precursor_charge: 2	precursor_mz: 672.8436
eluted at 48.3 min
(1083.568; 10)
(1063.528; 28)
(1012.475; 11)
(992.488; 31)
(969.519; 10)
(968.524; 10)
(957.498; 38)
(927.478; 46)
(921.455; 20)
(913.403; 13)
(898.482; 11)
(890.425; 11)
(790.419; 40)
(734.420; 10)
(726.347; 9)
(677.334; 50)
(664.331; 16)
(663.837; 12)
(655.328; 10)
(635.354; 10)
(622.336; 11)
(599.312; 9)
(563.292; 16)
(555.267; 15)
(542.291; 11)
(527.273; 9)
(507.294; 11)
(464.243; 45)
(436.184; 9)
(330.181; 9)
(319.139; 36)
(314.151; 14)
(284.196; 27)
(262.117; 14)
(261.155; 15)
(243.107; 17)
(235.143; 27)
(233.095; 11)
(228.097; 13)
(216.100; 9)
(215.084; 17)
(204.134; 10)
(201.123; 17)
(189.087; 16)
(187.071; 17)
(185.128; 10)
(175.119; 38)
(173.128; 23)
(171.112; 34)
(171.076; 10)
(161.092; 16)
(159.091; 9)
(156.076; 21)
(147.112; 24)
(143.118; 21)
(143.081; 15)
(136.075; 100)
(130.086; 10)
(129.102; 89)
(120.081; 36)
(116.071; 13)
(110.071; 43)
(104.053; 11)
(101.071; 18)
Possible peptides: {"FNGVHINGSPFR": 0.99}
Cleavages seen: 8 of 11; Observed mass: 1343.673 Da; Residues whose order the peaks leave open: G8-F11
Peaks accounted for:
m/z 175.119: y1
m/z 563.292: y5
m/z 677.334: y6
m/z 790.419: y7
m/z 927.478: y8
m/z 464.243: y8^2
m/z 1083.568: y10
m/z 542.291: y10^2
m/z 599.312: y11^2
m/z 262.117: b2
m/z 319.139: b3
m/z 555.267: b5
m/z 527.273: a5
m/z 663.837: p-18^2
m/z 664.331: p-17^2
m/z 110.071: H immonium
m/z 120.081: F immonium

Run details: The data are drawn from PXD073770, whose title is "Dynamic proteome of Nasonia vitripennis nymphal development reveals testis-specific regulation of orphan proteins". The analysed material came from Nasonia vitripennis. The peptides result from digestion with trypsin. The mass spectrometer used for acquisition was Q Exactive HF.